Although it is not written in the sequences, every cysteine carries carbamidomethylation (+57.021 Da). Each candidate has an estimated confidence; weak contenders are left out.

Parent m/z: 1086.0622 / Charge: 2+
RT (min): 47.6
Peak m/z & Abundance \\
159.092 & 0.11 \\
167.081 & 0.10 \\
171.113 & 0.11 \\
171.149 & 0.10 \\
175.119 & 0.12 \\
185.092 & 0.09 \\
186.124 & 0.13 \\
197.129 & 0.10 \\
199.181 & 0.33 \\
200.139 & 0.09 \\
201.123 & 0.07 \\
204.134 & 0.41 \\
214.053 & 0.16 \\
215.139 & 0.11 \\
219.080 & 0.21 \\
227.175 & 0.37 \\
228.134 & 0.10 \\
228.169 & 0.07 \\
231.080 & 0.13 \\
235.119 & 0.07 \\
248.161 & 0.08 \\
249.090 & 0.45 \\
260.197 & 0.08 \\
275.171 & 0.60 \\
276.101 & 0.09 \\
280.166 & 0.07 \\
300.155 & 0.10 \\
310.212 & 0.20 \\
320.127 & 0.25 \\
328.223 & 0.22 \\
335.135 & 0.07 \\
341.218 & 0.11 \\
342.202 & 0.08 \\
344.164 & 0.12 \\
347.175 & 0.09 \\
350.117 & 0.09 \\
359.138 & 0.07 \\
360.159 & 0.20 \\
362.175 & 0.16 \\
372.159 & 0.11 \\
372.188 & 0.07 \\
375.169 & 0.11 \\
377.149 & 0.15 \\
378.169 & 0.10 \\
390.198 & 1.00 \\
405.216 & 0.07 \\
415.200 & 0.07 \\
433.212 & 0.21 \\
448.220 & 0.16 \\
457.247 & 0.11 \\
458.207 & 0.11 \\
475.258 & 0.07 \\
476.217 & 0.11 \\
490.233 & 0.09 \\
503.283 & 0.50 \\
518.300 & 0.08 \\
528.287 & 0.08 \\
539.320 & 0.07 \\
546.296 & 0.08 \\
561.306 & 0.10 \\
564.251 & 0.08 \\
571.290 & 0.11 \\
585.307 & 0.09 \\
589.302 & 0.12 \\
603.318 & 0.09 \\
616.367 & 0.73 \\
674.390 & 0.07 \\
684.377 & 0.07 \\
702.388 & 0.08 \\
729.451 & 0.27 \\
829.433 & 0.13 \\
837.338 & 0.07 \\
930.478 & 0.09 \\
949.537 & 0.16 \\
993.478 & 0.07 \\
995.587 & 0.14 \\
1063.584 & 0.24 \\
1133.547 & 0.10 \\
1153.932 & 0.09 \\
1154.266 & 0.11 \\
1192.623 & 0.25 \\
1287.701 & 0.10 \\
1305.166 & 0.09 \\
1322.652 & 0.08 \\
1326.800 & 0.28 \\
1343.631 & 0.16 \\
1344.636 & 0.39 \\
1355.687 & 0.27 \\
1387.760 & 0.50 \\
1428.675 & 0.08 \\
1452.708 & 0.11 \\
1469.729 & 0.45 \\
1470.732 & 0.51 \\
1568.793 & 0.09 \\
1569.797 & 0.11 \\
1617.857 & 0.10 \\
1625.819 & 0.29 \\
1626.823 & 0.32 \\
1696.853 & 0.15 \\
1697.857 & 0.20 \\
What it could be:
* ILTM[Oxidation]AGVNYENGYILIDAGK | very high, 99%
Modifications: oxidation on M4 | Molecular formula: C97H155N23O31S | Monoisotopic mass: 2170.0980 Da | Precursor mass error: +5.5 ppm | Explained intensity: 67% | Backbone bonds with an ion: 16 of 19 | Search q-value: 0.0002 | Protein: Amidohydrolase (Cthe_1777, A3DGB9) | Observed mass: 2170.110 Da
Fragment annotation:
m/z 204.134: y2
m/z 275.171: y3
m/z 390.198: y4
m/z 503.283: y5
m/z 616.367: y6
m/z 729.451: y7
m/z 949.537: y9
m/z 1063.584: y10
m/z 1192.623: y11
m/z 1355.687: y12
m/z 1469.729: y13
m/z 1568.793: y14
m/z 1625.819: y15
m/z 1696.853: y16
m/z 227.175: b2
m/z 328.223: b3
m/z 475.258: b4
m/z 546.296: b5
m/z 603.318: b6
m/z 702.388: b7
m/z 186.124: y2-H2O
m/z 372.188: y4-H2O
m/z 1452.708: y13-NH3
m/z 310.212: b3-H2O
m/z 457.247: b4-H2O
m/z 528.287: b5-H2O
m/z 539.320: b6-CH4SO
m/z 585.307: b6-H2O
m/z 684.377: b7-H2O
m/z 199.181: a2
m/z 518.300: a5
m/z 674.390: a7
m/z 197.129: internal LT-H2O
m/z 215.139: internal LT
m/z 219.080: internal M[Oxidation]A
m/z 228.134: internal AGV
m/z 231.080: internal TM[Oxidation]-H2O
m/z 249.090: internal TM[Oxidation]
m/z 276.101: internal M[Oxidation]AG
m/z 300.155: internal IDA
m/z 320.127: internal TM[Oxidation]A
m/z 335.135: internal NGY
m/z 342.202: internal LID
m/z 344.164: internal LTM[Oxidation]-H2O
m/z 362.175: internal LTM[Oxidation]
m/z 375.169: internal M[Oxidation]AGV
m/z 377.149: internal TM[Oxidation]AG
m/z 433.212: internal LTM[Oxidation]A
m/z 448.220: internal NGYI
m/z 1470.732: y13 M+1
m/z 1569.797: y14 M+1
m/z 1626.823: y15 M+1
m/z 1697.857: y16 M+1

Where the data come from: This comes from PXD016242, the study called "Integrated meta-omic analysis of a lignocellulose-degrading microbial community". Sample details: organism: SEM1b microbial consortium (Ruminiclostridium thermocellum, Coprothermobacter proteolyticus, Methanothermobacter thermautotrophicus and others); material: cells from culture; medium: spruce cellulose medium; time: 23 h. Cleaved with trypsin. The spectra come from Q Exactive, and fragmentation was by HCD.